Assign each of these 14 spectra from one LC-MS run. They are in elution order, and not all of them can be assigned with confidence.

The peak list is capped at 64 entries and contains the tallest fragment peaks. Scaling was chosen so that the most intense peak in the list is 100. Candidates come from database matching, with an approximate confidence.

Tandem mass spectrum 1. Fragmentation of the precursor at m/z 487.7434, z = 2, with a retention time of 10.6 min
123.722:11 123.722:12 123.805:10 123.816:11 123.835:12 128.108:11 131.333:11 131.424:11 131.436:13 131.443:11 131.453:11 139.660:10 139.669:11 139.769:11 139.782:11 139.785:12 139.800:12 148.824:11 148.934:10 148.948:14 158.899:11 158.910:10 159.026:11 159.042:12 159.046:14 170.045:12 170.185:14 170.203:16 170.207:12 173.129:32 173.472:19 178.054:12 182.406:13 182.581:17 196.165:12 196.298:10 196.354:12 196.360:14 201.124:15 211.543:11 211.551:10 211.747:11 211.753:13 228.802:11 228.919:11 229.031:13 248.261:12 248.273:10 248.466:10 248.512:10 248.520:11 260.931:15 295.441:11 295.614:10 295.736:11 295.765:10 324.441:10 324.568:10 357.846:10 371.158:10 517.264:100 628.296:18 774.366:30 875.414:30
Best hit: VTEQPGSEK
Conf.: 40%
Peak annotations: y5 517.26, a2 173.13, y8 875.41, y7 774.37, y6-NH3 628.30, b2 201.12, int PGSE 371.16

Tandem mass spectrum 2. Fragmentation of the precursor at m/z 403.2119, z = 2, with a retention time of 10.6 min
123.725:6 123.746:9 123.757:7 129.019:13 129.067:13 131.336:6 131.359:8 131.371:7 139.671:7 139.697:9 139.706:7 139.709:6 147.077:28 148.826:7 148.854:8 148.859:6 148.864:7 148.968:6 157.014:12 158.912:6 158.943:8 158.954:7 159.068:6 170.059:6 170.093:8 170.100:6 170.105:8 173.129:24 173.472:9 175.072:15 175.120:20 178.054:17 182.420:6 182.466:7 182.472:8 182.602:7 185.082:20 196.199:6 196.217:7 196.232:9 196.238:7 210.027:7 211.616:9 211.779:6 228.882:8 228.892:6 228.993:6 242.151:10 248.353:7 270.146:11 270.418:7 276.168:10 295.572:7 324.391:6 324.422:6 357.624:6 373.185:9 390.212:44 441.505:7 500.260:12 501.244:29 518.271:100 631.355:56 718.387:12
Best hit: no confident match

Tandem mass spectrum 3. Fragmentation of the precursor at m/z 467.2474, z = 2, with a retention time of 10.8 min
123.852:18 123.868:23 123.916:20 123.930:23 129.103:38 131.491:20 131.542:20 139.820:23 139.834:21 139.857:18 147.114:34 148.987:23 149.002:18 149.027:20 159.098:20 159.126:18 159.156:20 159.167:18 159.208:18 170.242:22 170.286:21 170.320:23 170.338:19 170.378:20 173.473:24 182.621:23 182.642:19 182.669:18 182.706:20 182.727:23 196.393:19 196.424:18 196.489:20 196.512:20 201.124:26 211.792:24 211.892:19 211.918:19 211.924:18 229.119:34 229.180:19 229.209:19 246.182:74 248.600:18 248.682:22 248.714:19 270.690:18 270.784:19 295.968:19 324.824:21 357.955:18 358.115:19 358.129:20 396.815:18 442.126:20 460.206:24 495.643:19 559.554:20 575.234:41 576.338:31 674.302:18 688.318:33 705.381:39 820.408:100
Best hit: IDESKDVK
Conf.: 80%
Peak annotations: y7 820.41, y2 246.18, y6 705.38, y1-H2O 129.10, y1 147.11, b2 229.12, b6 688.32, y5 576.34, a2 201.12, int DESK 460.21

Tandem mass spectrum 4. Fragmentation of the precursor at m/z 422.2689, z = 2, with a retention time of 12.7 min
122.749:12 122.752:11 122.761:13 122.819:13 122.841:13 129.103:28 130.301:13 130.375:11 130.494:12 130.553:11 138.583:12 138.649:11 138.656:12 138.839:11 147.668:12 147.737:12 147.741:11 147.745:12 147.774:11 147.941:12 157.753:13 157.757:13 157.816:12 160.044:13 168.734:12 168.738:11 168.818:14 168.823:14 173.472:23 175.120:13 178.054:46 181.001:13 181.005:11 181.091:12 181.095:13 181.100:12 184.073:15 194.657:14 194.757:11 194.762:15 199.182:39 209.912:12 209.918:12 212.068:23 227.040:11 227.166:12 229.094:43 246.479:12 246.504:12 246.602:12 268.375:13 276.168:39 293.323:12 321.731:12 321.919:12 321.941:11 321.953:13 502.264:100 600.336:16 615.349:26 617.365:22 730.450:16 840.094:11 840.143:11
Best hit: IIQDVKK
Conf.: 50%
Peak annotations: a2 199.18, y1-H2O 129.10, y5 617.37, y5-NH3 600.34, y6 730.45

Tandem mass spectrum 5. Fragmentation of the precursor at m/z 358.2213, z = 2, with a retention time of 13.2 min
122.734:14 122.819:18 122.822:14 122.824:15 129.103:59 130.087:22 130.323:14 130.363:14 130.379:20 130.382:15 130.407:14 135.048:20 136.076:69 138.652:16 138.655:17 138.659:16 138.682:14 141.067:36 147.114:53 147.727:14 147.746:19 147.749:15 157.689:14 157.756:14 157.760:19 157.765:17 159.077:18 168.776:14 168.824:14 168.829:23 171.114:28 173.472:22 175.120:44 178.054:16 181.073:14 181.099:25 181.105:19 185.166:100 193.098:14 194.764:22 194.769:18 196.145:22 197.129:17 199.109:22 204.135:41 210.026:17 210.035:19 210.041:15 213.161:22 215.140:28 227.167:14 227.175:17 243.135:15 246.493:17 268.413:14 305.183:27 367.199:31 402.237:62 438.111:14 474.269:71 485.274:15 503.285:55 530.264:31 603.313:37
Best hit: LVTPTGK
Conf.: 85%
Peak annotations: a2 185.17, y4 402.24, y1-H2O 129.10, y5 503.29, y1 147.11, y2 204.14, y3 305.18, b2 213.16, y1-NH3 130.09, y5-H2O 485.27

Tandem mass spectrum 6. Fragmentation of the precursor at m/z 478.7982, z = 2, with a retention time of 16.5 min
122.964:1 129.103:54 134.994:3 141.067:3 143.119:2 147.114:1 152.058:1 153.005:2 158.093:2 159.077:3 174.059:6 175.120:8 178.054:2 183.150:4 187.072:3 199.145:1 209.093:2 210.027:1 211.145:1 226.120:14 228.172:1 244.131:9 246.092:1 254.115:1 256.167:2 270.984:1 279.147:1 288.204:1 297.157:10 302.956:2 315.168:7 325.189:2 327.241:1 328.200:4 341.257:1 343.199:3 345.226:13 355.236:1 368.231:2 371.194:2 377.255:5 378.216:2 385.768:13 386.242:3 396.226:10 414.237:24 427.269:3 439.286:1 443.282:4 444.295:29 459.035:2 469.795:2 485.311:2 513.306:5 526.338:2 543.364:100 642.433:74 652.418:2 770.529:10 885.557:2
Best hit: GKIDVVGLR
Conf.: 75%
Peak annotations: y5 543.36, y4 444.30, b4 414.24, y3 345.23, b4-H2O 396.23, y1 175.12, b5 513.31, y3-NH3 328.20, y7++ 386.24, y4-NH3 427.27, precursor-H2O++ 469.80, int VVG 256.17, y5-NH3 526.34, int DVVG 371.19, y1-NH3 158.09, a5 485.31, int VV 199.15, y2 288.20

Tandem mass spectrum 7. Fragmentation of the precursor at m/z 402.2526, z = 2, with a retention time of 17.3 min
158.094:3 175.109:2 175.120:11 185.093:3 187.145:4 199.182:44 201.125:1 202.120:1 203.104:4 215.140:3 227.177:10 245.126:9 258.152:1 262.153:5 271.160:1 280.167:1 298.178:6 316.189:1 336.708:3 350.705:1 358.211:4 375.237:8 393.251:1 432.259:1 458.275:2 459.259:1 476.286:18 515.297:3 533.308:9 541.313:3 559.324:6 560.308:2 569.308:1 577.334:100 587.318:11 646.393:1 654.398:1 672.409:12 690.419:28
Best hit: ILTTISR
Conf.: 98%
Peak annotations: y5 577.33, a2 199.18, y6 690.42, y4 476.29, y6-H2O 672.41, y1 175.12, b2 227.18, y2-NH3 245.13, y3 375.24, y5-H2O 559.32, int LTT-H2O 298.18, y2 262.15, y3-NH3 358.21, int TT 203.10, int LT-CO 187.15, int LT 215.14, y6-H2O++ 336.71, int TT-H2O 185.09, y1-NH3 158.09, y5-NH3 560.31, int TT-CO 175.11, y4-H2O 458.28, int IS 201.13, y5-H2O++ 280.17, int LTT 316.19, precursor-H2O++ 393.25, y4-NH3 459.26

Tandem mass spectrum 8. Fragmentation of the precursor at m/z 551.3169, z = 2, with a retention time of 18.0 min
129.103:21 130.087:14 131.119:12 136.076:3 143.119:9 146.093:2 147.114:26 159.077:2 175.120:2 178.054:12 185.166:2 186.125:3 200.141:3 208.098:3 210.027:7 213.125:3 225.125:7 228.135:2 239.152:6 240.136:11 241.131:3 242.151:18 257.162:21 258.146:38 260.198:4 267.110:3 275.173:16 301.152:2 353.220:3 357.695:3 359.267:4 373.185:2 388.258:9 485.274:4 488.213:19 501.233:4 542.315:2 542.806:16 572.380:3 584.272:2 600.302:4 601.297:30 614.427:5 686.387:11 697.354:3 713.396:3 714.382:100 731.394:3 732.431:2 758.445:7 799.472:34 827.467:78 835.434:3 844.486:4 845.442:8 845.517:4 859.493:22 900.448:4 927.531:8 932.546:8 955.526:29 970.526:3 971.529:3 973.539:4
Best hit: LQTGENVVIK selected as M+1
Conf.: 75%
Peak annotations: y1 147.11, y8 859.49, y1-H2O 129.10, b2 242.15, y1-NH3 130.09, b2-NH3 225.13, y7 758.45, y3 359.27, y2 260.20, y9-H2O++ 485.27, y9-NH3 iso1 971.53, y9-NH3 970.53, y5 572.38, precursor-NH3++ 542.32

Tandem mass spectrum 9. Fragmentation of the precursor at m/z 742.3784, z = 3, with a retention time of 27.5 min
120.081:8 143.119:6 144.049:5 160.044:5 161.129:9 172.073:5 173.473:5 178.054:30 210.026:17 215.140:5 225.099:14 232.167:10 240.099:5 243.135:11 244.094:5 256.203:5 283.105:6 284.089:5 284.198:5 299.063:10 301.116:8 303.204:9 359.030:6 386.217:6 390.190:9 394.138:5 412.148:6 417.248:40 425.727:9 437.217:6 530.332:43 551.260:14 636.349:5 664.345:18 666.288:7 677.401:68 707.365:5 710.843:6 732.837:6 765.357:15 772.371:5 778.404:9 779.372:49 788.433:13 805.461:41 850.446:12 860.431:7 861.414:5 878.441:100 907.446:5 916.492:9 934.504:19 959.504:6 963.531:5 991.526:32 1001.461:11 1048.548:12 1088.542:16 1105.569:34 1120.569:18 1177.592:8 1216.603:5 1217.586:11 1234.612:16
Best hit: no reliable match

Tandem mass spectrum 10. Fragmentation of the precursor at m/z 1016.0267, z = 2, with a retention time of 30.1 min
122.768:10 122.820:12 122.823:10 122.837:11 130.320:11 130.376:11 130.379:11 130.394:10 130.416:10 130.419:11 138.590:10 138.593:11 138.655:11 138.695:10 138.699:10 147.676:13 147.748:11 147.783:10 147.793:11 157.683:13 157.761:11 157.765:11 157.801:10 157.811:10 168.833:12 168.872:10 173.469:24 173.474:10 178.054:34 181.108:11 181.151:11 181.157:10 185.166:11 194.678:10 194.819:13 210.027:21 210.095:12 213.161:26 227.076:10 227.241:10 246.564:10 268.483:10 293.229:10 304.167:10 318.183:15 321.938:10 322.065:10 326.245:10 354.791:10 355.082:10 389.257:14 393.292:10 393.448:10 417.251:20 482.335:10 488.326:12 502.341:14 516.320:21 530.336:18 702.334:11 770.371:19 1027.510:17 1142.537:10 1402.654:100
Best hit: VILFGVPYDGTVSYQSGTK
Conf.: 90%
Peak annotations: y13 1402.65, b2 213.16, int LFGV 417.25, y7 770.37, b5 530.34, y10 1027.51, int LFG 318.18, a5 502.34, a2 185.17, b3 326.25, int FGV 304.17, y11 1142.54

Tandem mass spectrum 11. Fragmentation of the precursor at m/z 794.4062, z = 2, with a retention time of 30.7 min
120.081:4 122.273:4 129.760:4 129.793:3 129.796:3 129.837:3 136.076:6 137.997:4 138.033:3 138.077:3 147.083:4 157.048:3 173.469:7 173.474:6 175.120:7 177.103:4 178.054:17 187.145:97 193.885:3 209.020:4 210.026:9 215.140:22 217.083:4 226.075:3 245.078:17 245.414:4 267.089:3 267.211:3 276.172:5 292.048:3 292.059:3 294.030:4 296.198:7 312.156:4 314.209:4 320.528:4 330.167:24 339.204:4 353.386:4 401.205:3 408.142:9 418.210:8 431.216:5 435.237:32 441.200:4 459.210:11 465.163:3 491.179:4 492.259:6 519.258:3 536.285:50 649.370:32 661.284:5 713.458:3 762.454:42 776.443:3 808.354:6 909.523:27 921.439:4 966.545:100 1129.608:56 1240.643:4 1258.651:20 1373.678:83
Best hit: no peptide assigned

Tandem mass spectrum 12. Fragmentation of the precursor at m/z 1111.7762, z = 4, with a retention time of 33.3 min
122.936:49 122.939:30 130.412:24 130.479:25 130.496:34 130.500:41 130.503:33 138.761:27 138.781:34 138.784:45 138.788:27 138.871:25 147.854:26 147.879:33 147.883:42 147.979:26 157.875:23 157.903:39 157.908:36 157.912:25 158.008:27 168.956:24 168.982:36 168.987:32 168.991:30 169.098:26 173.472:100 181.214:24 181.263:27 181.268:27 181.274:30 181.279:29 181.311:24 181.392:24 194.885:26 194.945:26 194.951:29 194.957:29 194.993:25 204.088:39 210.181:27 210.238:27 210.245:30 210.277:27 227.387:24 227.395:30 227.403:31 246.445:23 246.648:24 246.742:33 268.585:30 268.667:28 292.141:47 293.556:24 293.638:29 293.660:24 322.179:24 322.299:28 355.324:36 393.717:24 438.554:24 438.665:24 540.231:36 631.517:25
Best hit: unknown

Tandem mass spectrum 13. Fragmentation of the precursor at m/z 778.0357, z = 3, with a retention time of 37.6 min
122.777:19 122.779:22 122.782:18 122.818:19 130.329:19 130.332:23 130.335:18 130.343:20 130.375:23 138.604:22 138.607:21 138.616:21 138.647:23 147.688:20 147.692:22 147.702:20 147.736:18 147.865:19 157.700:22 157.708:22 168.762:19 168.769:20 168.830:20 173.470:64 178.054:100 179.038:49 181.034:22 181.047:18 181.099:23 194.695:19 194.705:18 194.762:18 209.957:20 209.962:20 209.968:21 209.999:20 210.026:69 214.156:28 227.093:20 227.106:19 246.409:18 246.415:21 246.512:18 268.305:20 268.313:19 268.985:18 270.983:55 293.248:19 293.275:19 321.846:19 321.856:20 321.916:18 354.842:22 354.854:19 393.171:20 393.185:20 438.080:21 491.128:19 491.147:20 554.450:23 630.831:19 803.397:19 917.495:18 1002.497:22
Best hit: no peptide assigned

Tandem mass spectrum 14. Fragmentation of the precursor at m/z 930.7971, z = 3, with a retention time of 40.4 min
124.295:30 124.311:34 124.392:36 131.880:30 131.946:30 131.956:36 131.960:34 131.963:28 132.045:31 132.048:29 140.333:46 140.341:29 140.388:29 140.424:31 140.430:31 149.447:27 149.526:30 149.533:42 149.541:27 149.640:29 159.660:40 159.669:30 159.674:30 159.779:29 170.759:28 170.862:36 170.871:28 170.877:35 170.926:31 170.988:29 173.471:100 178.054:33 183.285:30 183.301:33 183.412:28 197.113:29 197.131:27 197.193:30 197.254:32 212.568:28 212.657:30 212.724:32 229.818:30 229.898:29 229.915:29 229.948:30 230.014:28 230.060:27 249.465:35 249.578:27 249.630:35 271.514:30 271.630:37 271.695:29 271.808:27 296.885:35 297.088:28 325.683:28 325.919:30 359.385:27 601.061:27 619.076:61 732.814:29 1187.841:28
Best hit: not identified

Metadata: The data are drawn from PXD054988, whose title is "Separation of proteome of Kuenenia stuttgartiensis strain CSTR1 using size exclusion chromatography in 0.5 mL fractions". This sample is of Candidatus Kuenenia stuttgartensis origin. Recorded for this sample: run type: fraction series; strain: CSTR1; material: cell extract; extract: size exclusion fraction F4 (0.5 mL); fraction: F4. Cleaved with trypsin. Instrument used: Orbitrap Fusion. Fragmentation used: HCD.